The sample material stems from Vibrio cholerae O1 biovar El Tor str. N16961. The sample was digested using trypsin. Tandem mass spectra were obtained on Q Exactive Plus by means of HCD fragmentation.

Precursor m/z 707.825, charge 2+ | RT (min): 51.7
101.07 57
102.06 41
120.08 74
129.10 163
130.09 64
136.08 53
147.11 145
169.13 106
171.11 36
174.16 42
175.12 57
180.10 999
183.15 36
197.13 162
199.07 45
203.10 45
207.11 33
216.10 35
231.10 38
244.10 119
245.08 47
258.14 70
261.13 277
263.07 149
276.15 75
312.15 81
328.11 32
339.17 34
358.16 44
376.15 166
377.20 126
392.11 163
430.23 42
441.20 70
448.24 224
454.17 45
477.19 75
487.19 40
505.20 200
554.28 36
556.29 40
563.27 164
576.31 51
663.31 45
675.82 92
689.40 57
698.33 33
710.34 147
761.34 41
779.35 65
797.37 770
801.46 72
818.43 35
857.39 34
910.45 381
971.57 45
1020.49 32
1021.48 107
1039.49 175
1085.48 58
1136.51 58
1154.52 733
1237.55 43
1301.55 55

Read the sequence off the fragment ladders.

The precursor ion (m/z 707.825, charge 2+) has a neutral mass of 1413.635 Da.

y ladder, starting at 19.018 for water plus a proton, read from the C-terminus:
y1 147.11: +128.09 = K
y2 276.15: +129.04 = E
y3 377.20: +101.05 = T
y4 448.24: +71.04 = A
y5 563.27: +115.03 = D
y6 710.34: +147.07 = F
y7 797.37: +87.03 = S
y8 910.45: +113.08 = L/I
y9 1039.49: +129.04 = E
y10 1154.52: +115.03 = D
y11 1301.55: +147.03 = M(+15.99)
Remainder from the last y ion to MH+: 113.09 = L/I

b series | from N-terminus | start H+ (1.007):
b2 261.13: +260.12 = maybe L/I + M(+15.99), or P + Y; order not shown
b3 376.15: +115.02 = D
b4 505.20: +129.05 = E

Record: peptide LM(+15.99)DEISFDATEK, matched; mass 1413.633 Da, calculated. Telling L from I takes more than these masses.

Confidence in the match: firm
Fragment matches:
102.06 E immonium
120.08 F immonium
129.10 y1-H2O
130.09 y1-NH3
147.11 y1
197.13 b2-CH4SO
203.10 int. TE-CO
231.10 int. TE
245.08 int. DE
258.14 y2-H2O
261.13 b2
263.07 int. M(+15.99)D
276.15 y2
312.15 b3-CH4SO
358.16 int. DEI
376.15 b3
377.20 y3
392.11 int. M(+15.99)DE
430.23 y4-H2O
441.20 b4-CH4SO
448.24 y4
487.19 b4-H2O
505.20 b4
554.28 b5-CH4SO
563.27 y5
675.82 parent-CH4SO^2
710.34 y6
779.35 y7-H2O
797.37 y7
910.45 y8
1021.48 y9-H2O
1039.49 y9
1136.51 y10-H2O
1154.52 y10
1237.55 y11-CH4SO
1301.55 y11